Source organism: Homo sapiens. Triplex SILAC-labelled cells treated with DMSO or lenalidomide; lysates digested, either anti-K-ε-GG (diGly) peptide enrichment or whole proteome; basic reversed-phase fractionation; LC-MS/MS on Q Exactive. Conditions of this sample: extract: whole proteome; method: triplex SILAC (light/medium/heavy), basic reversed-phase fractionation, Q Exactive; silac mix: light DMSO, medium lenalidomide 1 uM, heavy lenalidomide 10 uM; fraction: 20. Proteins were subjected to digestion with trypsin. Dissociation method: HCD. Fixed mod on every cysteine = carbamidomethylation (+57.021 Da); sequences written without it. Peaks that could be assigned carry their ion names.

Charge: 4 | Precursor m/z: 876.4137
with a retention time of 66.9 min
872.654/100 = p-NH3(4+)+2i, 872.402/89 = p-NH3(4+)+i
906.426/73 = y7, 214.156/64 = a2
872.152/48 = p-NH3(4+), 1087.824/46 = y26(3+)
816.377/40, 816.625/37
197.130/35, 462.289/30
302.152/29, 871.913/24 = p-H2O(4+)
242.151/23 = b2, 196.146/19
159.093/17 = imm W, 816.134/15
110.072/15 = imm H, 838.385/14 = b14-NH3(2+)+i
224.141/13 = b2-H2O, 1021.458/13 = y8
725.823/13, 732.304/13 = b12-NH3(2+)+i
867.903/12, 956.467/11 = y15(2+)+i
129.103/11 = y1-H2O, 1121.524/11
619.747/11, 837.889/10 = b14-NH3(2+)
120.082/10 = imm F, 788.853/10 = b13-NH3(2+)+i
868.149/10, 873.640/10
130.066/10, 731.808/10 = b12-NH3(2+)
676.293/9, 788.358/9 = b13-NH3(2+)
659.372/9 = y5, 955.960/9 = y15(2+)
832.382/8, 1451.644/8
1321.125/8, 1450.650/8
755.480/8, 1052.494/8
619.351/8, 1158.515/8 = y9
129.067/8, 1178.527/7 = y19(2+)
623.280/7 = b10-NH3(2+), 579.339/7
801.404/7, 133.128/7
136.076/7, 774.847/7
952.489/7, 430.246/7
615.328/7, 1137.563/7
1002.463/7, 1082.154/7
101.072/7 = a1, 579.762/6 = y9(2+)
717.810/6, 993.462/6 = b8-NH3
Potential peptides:
* QLPCNHLFHDGCIVPWLEQHDSCPVCRK [0.90]
Modifications: only the fixed ones
Chemical formula: C151H228N46O43S4
Error: +8.7 ppm
Explained intensity: 61%
Backbone bonds with an ion: 7 of 27
Protein's organism: Homo sapiens
Precursor neutral mass: 3501.626 Da
Order not fixed by the main ion series: Q1-L2, P3-H9, D10-I13, V14-Q19, S22-C23, P24-K28